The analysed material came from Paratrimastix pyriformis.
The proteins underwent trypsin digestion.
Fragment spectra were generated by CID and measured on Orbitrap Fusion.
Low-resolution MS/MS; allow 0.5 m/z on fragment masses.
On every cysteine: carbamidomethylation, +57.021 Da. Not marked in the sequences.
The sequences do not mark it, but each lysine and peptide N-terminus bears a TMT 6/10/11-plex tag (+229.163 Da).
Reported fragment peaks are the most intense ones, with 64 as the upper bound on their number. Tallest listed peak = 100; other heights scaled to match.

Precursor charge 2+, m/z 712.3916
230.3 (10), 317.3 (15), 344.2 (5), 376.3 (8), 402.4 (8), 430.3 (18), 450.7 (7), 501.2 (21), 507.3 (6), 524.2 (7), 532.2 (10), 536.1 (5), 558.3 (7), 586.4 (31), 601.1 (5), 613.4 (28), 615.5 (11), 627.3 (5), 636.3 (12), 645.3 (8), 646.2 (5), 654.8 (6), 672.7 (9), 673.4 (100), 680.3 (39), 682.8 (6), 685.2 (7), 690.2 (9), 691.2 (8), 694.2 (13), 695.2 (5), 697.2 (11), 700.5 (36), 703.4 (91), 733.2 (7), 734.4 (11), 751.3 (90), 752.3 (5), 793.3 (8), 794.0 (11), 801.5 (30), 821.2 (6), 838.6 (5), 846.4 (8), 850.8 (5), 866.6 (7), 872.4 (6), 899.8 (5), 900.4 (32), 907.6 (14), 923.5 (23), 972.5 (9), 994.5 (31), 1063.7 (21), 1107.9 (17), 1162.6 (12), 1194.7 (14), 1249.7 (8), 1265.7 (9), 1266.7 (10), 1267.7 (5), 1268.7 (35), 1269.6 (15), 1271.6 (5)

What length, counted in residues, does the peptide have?
Length: 11 residues.

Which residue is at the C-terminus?
Arginine (R).

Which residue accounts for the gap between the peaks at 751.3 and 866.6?
Difference 115.3, in line with aspartate (D) (residue mass 115.0).

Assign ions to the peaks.
317.3 (b1), 344.2 (y3-NH3), 376.3 (y6++), 402.4 (a2), 430.3 (b2), 501.2 (b3), 507.3 (y4-NH3), 524.2 (y4), 558.3 (b4), 673.4 (b5), 703.4 (precursor-H2O++), 734.4 (y6-NH3), 751.3 (y6), 752.3 (y6 iso1), 801.5 (b6), 866.6 (y7), 900.4 (b7), 923.5 (y8), 994.5 (y9), 1063.7 (b8), 1107.9 (y10), 1162.6 (b9), 1249.7 (b10)

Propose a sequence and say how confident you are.
* SLAGDQVYVSR (firm)

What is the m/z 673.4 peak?
Peak m/z 673.4 -> b5: the first 5 residues (SLAGD), charge 1+.

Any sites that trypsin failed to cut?
Zero.

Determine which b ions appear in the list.
b1, b2, b3, b4, b5, b6, b7, b8, b9 and b10.

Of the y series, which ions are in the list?
y4, y6, y7, y8, y9 and y10.